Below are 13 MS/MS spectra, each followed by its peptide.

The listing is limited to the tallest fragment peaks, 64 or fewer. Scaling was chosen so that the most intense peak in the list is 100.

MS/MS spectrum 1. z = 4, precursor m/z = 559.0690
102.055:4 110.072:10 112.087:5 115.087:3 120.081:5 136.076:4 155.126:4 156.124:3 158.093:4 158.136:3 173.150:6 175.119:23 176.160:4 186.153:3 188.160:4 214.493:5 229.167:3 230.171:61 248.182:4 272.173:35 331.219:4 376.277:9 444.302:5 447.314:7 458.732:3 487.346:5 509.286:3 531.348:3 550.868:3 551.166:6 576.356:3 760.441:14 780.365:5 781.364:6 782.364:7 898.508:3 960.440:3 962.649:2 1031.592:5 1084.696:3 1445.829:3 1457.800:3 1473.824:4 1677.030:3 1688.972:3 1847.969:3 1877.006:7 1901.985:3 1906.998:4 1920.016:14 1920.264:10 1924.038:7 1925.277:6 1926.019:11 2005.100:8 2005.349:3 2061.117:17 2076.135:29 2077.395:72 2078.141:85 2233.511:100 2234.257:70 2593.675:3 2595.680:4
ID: [TMT6plex]-WEEK[TMT6plex]TGQRPSEAK[TMT6plex] (prob. 0.90)
Protein: Dynein axonemal light chain 1 (DNAL1, Q4LDG9) | Protein positions: 14-26 | Observed mass: 2232.247 Da
Peaks accounted for:
ion	m/z
whole tag	230.171
y(5)	760.441
y(1)	376.277
y(2)	447.314
b(4)	1031.592
imm. R-NH3	112.087
imm. E	102.055
b(8)	1473.824
y(11)	1688.972
y(3)	576.356
a(8)	1445.829

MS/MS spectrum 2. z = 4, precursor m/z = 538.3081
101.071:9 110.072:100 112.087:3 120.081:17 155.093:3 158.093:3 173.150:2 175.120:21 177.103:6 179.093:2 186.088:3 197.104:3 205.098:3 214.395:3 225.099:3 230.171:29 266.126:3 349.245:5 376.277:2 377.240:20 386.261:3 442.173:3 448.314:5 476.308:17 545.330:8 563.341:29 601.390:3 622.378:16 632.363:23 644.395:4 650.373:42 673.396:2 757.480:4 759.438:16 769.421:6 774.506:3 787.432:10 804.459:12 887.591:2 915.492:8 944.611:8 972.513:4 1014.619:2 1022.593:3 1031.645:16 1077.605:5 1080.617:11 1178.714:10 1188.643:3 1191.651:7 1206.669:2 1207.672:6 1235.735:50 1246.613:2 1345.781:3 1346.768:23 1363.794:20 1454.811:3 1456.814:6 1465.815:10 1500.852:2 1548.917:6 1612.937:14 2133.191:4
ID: [TMT6plex]-FVSSHQGFSGILK[TMT6plex]ER (prob. 0.99)
Protein: Pseudouridylate synthase 7 homolog (PUS7, Q96PZ0) | Protein positions: 119-133 | Observed mass: 2149.203 Da
Peaks accounted for:
ion	m/z
imm. H	110.072
y(9)	1235.735
b(4)	650.373
b(3)	563.341
whole tag	230.171
b(4)-H2O	632.363
y(10)-NH3	1346.768
y(1)	175.120
y(10)	1363.794
b(1)	377.240
b(2)	476.308
imm. F	120.081
a(4)	622.378
y(7)	1031.645
a(5)	759.438
b(5)	787.432
y(8)	1178.714
imm. Q	101.071
y(6)	944.611
b(6)	915.492
b(3)-H2O	545.330
GF-CO internal	177.103
b(5)-H2O	769.421
a(1)	349.245
a(2)	448.314
b(7)	972.513
y(4)-NH3	757.480
y(3)-NH3	644.395
y(10)-H2O	1345.781
y(4)	774.506
HQ internal	266.126
QG internal	186.088
y(1)-NH3	158.093
imm. R-NH3	112.087
SH internal	225.099
GF internal	205.098
SH-CO internal	197.104
y(11)	1500.852
y(5)	887.591
y(7)-NH3	1014.619
b(10)-NH3	1246.613
y(10)-H2O(2+)	673.396

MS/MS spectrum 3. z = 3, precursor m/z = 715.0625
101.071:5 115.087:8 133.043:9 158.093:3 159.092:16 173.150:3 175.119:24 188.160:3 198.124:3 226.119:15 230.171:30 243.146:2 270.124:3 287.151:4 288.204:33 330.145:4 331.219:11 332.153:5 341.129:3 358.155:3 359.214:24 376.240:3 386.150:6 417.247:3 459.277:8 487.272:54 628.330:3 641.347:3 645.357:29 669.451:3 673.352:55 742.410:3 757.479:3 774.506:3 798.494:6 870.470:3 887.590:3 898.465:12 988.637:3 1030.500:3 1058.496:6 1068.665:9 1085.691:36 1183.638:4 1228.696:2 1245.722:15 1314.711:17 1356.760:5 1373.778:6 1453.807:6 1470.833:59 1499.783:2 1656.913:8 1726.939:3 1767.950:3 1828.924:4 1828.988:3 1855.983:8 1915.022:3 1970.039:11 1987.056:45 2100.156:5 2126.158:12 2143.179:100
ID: [TMT6plex]-EQWPQC[Carbamidomethyl]PTIK[TMT6plex]EIR (prob. 0.99)
Protein: Cathepsin B (CTSB, P07858) | Protein positions: 88-100 | Observed mass: 2142.166 Da
Peaks accounted for:
ion	m/z
prec	2143.179
y(10)	1470.833
b(3)	673.352
b(2)	487.272
y(7)	1085.691
y(2)	288.204
whole tag	230.171
a(3)	645.357
b(1)	359.214
y(1)	175.119
imm. W	159.092
PQ internal	226.119
y(8)	1245.722
b(5)	898.465
a(1)	331.219
imm. C(cam)	133.043
y(7)-NH3	1068.665
b(11)	1855.983
y(11)	1656.913
a(2)	459.277
PQC[Carbamidomethyl] internal	386.150
PTIK[TMT6plex]E internal	798.494
y(9)	1373.778
b(6)	1058.496
y(10)-NH3	1453.807
y(9)-NH3	1356.760
imm. Q	101.071
y(4)	774.506
y(12)-NH3	1767.950
b(10)	1726.939
a(6)	1030.500
y(5)	887.590
y(1)-NH3	158.093
y(6)	988.637
PTIK[TMT6plex] internal	669.451
y(4)-NH3	757.479
PQ-CO internal	198.124
y(3)	417.247
a(5)	870.470
y(8)-NH3	1228.696

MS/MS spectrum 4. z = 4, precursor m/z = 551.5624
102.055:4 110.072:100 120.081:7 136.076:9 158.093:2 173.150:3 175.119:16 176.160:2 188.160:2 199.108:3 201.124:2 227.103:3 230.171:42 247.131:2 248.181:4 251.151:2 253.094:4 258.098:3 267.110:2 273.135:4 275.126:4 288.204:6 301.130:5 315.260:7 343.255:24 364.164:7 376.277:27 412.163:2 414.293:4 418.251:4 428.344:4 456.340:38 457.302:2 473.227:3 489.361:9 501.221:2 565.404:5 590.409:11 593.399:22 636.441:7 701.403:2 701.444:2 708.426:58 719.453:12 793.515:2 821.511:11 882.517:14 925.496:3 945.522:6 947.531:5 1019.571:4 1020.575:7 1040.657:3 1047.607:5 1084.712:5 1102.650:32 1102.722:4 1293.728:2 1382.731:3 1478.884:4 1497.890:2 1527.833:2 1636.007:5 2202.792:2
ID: [TMT6plex]-LIHDLPEHHYETLK[TMT6plex] (prob. 0.99)
Protein: Rho GTPase-activating protein 21 (ARHGAP21, Q5T5U3) | Protein positions: 1262-1275 | Observed mass: 2202.220 Da
Peaks accounted for:
ion	m/z
imm. H	110.072
b(4)	708.426
whole tag	230.171
b(2)	456.340
y(1)	376.277
b(1)	343.255
b(3)	593.399
y(5)	882.517
y(4)	719.453
y(3)	590.409
b(5)	821.511
imm. Y	136.076
y(2)	489.361
a(1)	315.260
PEH internal	364.164
a(3)	565.404
HY internal	301.130
b(7)	1047.607
HH internal	275.126
imm. E	102.055
y(6)	1019.571
a(2)	428.344
HD internal	253.094
HY-CO internal	273.135
PE internal	227.103
y(9)	1382.731
PE-CO internal	199.108
EH internal	267.110
y(4)-H2O	701.444
IH internal	251.151
HH-CO internal	247.131
a(5)	793.515
PEHH internal	501.221

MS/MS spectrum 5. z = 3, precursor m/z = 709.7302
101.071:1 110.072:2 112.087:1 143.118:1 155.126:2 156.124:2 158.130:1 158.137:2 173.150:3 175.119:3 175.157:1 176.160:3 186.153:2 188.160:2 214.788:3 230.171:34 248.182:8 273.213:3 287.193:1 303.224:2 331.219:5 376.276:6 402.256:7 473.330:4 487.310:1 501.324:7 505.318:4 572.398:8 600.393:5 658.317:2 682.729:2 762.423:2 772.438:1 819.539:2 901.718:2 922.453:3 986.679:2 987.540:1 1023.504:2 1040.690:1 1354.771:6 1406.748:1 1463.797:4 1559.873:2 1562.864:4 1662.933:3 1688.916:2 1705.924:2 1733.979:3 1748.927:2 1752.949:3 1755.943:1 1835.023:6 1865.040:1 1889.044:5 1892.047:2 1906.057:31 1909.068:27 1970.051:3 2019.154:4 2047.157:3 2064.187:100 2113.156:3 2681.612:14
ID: [TMT6plex]-TAVVM[Oxidation]K[TMT6plex]TC[Carbamidomethyl]QEEK[TMT6plex] (prob. 0.90)
Protein: Splicing factor 3B subunit 1 (SF3B1, O75533) | Protein positions: 958-969 | Observed mass: 2126.169 Da
Peaks accounted for:
ion	m/z
whole tag	230.171
a(4)	572.398
b(2)	402.256
b(3)	501.324
y(1)	376.276
b(4)	600.393
b(1)	331.219
y(8)-CH4SO	1463.797
y(2)	505.318
a(3)	473.330
y(9)-CH4SO	1562.864
y(5)	922.453
a(1)	303.224
y(4)	762.423
y(6)	1023.504
b(6)-CH4SO	1040.690
imm. Q	101.071
y(2)-H2O	487.310

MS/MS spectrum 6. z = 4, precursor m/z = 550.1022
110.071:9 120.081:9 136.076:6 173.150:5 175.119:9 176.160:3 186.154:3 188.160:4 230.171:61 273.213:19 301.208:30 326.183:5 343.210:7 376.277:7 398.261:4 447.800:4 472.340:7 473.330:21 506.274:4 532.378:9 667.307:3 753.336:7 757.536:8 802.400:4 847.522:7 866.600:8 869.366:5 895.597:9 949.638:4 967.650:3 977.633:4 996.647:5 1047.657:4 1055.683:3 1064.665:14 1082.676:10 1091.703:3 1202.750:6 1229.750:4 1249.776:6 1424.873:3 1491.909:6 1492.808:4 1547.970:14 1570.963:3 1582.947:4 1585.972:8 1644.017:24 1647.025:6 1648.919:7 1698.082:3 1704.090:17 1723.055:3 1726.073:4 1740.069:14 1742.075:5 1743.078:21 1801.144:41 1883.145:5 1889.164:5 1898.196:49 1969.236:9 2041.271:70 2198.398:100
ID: [TMT6plex]-APPPK[TMT6plex]AAFK[TMT6plex]EPK[TMT6plex] (prob. 0.90)
Protein: Protein ENL (MLLT1, Q03111) | Protein positions: 244-255 | Observed mass: 2196.380 Da
Peaks accounted for:
ion	m/z
whole tag	230.171
b(1)	301.208
y(2)	473.330
a(1)	273.213
imm. F	120.081
y(1)	376.277
b(2)	398.261
b(7)	1091.703

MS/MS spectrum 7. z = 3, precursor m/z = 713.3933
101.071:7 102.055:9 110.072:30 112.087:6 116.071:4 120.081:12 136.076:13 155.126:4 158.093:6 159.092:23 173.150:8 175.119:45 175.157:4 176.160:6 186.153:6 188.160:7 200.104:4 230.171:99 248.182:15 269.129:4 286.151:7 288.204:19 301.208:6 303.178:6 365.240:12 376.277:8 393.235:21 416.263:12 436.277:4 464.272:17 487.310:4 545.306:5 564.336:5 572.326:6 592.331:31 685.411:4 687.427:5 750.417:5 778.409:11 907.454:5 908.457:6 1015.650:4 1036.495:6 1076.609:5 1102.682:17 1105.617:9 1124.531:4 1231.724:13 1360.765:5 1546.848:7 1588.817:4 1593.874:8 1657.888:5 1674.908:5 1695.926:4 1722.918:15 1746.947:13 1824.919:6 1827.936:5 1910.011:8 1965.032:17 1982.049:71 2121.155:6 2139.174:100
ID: [TMT6plex]-YAQWEESLK[TMT6plex]EIQR (prob. 0.99)
Protein: Crooked neck-like protein 1 (CRNKL1, Q9BZJ0) | Protein positions: 248-260 | Observed mass: 2137.158 Da
Peaks accounted for:
ion	m/z
whole tag	230.171
y(1)	175.119
b(3)	592.331
imm. W	159.092
b(1)	393.235
b(2)	464.272
y(7)	1102.682
b(10)	1722.918
imm. Y	136.076
y(8)	1231.724
a(1)	365.240
y(3)	416.263
b(4)	778.409
imm. E	102.055
b(9)	1593.874
imm. Q	101.071
y(2)-NH3	286.151
y(10)	1546.848
imm. R-NH3	112.087
y(1)-NH3	158.093
y(2)	303.178
b(6)	1036.495
b(5) isotope	908.457
y(11)-NH3	1657.888
b(5)	907.454
y(11)	1674.908
ESLK[TMT6plex] internal	687.427
y(9)	1360.765
a(3)	564.336
y(4)	545.306
a(4)	750.417
a(2)	436.277
y(6)	1015.650

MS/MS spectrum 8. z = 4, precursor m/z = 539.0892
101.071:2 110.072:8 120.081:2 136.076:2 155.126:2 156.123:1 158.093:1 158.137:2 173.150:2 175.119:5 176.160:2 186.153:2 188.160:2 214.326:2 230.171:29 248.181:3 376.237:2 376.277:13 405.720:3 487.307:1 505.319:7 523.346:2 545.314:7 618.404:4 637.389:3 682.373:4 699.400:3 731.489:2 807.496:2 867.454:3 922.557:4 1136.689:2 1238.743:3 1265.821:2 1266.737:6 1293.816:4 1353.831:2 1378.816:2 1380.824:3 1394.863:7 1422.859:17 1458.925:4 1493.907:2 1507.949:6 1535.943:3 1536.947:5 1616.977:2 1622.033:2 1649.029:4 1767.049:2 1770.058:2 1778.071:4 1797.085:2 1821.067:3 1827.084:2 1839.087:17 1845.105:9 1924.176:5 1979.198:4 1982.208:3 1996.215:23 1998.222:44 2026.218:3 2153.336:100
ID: [TMT6plex]-GK[TMT6plex]YK[TMT6plex]EELIEK[TMT6plex] (prob. 0.90)
Protein: Ribosomal protein uL24-like (RPL26L1, Q9UNX3) | Protein positions: 133-142 | Observed mass: 2152.328 Da
Peaks accounted for:
ion	m/z
prec	2153.336
whole tag	230.171
b(6)	1422.859
y(1)	376.277
y(2)	505.319
a(6)	1394.863
a(7)	1507.949
b(7) isotope	1536.947
b(8)	1649.029
y(3)	618.404
b(5)	1293.816
b(9)	1778.071
b(7)	1535.943
a(5)	1265.821
y(4)	731.489
imm. Y	136.076
y(2)-H2O	487.307

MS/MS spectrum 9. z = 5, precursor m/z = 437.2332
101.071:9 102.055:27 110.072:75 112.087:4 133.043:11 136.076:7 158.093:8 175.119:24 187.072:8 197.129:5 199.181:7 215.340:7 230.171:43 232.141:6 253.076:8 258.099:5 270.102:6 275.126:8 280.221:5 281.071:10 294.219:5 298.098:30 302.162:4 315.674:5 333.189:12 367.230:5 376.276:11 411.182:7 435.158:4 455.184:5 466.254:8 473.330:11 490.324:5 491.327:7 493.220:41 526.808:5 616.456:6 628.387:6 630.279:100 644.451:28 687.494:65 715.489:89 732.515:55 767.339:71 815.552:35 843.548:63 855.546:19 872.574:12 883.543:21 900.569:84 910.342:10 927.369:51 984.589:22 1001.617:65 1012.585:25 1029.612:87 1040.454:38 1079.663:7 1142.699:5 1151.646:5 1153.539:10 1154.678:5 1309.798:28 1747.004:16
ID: [TMT6plex]-K[TMT6plex]GAQGEILC[Carbamidomethyl]HHC[Carbamidomethyl]TGR (prob. 0.99)
Protein: GATA zinc finger domain-containing protein 1 (GATAD1, Q8WUU5) | Protein positions: 22-36 | Observed mass: 2181.130 Da
Peaks accounted for:
ion	m/z
y(5)	630.279
b(3)	715.489
b(6)	1029.612
b(5)	900.569
imm. H	110.072
y(6)	767.339
a(3)	687.494
a(6)	1001.617
b(4)	843.548
y(7)	927.369
whole tag	230.171
y(4)	493.220
y(8)	1040.454
a(4)	815.552
C[Carbamidomethyl]H internal	298.098
b(2)	644.451
imm. E	102.055
b(6)-NH3	1012.585
y(1)	175.119
b(5)-NH3	883.543
a(5)	872.574
y(3)	333.189
imm. C(cam)	133.043
y(9)	1153.539
y(7)-NH3	910.342
imm. Q	101.071
HH internal	275.126
y(1)-NH3	158.093
GE internal	187.072
LC[Carbamidomethyl]H internal	411.182
a(2)	616.456
y(2)	232.141
C[Carbamidomethyl]H-CO internal	270.102
b(7)	1142.699
b(1)(2+)	294.219
y(7)-H2O(2+)	455.184
imm. R-NH3	112.087
C[Carbamidomethyl]HH internal	435.158

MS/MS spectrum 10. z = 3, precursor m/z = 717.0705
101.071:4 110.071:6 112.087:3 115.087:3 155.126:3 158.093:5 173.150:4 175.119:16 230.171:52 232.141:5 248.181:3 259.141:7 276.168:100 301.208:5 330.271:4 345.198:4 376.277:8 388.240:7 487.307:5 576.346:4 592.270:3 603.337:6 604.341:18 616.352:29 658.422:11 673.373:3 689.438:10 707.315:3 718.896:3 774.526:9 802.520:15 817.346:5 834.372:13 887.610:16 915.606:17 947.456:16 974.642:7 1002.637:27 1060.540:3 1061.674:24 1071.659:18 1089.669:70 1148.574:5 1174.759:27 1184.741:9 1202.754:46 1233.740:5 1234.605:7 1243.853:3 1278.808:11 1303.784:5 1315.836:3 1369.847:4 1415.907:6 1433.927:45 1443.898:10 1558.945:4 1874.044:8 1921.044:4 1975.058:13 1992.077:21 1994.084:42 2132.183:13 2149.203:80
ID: [TMT6plex]-GK[TMT6plex]GTLSSIIQNNSDTR (prob. 0.99)
Protein: Centrosomal protein of 192 kDa (CEP192, Q8TEP8) | Protein positions: 1100-1115 | Observed mass: 2148.190 Da
Peaks accounted for:
ion	m/z
y(2)	276.168
prec	2149.203
b(7)	1089.669
whole tag	230.171
b(8)	1202.754
b(6)	1002.637
a(8)	1174.759
a(7)	1061.674
b(7)-H2O	1071.659
b(5)	915.606
y(1)	175.119
y(8)	947.456
a(5)	887.610
b(4)	802.520
y(7)	834.372
b(9)(2+)	658.422
b(10)	1443.898
a(4)	774.526
b(8)-H2O	1184.741
b(14)	1874.044
y(11)	1234.605
a(6)	974.642
y(2)-NH3	259.141
a(10)	1415.907
y(1)-NH3	158.093
y(7)-NH3	817.346
imm. Q	101.071
y(9)	1060.540
b(9)	1315.836
imm. R-NH3	112.087
y(5)	592.270

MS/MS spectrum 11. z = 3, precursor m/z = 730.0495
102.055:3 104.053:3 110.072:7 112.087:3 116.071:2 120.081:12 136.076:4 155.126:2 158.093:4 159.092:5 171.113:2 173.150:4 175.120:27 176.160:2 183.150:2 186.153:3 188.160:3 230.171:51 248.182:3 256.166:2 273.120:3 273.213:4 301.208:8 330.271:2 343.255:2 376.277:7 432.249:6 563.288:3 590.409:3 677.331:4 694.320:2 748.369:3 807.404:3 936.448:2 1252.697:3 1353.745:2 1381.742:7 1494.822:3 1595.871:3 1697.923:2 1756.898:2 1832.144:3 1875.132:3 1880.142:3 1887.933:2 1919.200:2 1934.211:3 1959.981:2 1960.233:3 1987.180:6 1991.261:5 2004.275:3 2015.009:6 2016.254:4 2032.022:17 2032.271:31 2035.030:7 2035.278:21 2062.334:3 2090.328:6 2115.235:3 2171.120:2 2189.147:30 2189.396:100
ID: [TMT6plex]-AMMNAFK[TMT6plex]EITTMADR (prob. 0.99)
Protein: Transcription initiation factor IIB (GTF2B, Q00403) | Protein positions: 113-127 | Observed mass: 2187.127 Da
Peaks accounted for:
ion	m/z
whole tag	230.171
y(1)	175.120
imm. F	120.081
b(1)	301.208
b(8)	1381.742
b(2)	432.249
a(1)	273.213
b(4)	677.331
y(1)-NH3	158.093
b(5)	748.369
b(7)	1252.697
b(9)	1494.822
imm. R-NH3	112.087
imm. E	102.055
y(7)	807.404
imm. M	104.053
b(10)	1595.871
y(2)-NH3	273.120
b(3)	563.288
y(8)	936.448
y(14)	1887.933
y(13)	1756.898
a(8)	1353.745
y(6)	694.320

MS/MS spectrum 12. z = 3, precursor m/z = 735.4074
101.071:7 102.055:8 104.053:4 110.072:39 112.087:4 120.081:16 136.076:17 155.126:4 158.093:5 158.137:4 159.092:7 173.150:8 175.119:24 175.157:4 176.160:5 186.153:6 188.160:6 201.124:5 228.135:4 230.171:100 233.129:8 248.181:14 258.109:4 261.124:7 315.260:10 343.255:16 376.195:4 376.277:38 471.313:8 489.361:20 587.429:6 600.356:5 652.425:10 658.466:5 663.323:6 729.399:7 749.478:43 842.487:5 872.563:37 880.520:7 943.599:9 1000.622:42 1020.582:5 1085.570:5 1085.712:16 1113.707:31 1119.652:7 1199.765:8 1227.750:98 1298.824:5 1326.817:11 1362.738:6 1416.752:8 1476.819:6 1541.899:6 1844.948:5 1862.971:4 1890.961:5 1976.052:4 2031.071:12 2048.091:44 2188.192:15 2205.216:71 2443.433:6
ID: [TMT6plex]-LQEEINEVK[TMT6plex]TWSNR (prob. 0.90)
Protein: Inhibitor of nuclear factor kappa-B kinase-interacting protein (IKBIP, Q70UQ0) | Protein positions: 122-135 | Observed mass: 2203.200 Da
Peaks accounted for:
ion	m/z
whole tag	230.171
y(1)	175.119
b(1)	343.255
a(1)	315.260
b(2)	471.313
imm. E	102.055
b(4)	729.399
imm. Q	101.071
imm. W	159.092
y(7)	1119.652
b(9)	1541.899
y(9)	1362.738
y(5)	663.323
b(5)	842.487
y(1)-NH3	158.093
y(13)-NH3	1844.948
b(7)	1085.570
y(6)	1020.582
b(3)	600.356
imm. R-NH3	112.087
y(3)	376.195

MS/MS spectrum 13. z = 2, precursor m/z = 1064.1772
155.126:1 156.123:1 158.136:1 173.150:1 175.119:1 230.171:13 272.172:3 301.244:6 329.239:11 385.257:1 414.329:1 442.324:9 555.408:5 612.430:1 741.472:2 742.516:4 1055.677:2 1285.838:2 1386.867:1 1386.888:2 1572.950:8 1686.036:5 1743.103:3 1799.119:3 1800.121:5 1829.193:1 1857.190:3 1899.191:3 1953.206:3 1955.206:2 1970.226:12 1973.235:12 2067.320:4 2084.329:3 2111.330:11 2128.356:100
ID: [TMT6plex]-VLLGETGK[TMT6plex]EK[TMT6plex]LPR (prob. 0.99)
Protein: Small ribosomal subunit protein uS17 (RPS11, P62280) | Protein positions: 23-35 | Observed mass: 2126.340 Da
Peaks accounted for:
ion	m/z
whole tag	230.171
b(1)	329.239
b(2)	442.324
y(10)	1572.950
a(1)	301.244
y(11)	1686.036
b(3)	555.408
y(12) isotope	1800.121
y(4)	742.516
y(2)	272.172
b(10)	1743.103
y(12)	1799.119
y(8)	1386.888
y(7)	1285.838
b(5)	741.472
b(4)	612.430
y(1)	175.119
y(3)	385.257
a(2)	414.329

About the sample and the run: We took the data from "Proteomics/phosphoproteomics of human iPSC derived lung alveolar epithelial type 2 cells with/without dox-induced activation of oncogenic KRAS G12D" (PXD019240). The sample was taken from Homo sapiens. The digesting enzyme was trypsin. The mass spectrometer was Q Exactive HF-X. These are deconvoluted peaks, so an ion of higher charge, the precursor included, can appear at its 1+ m/z.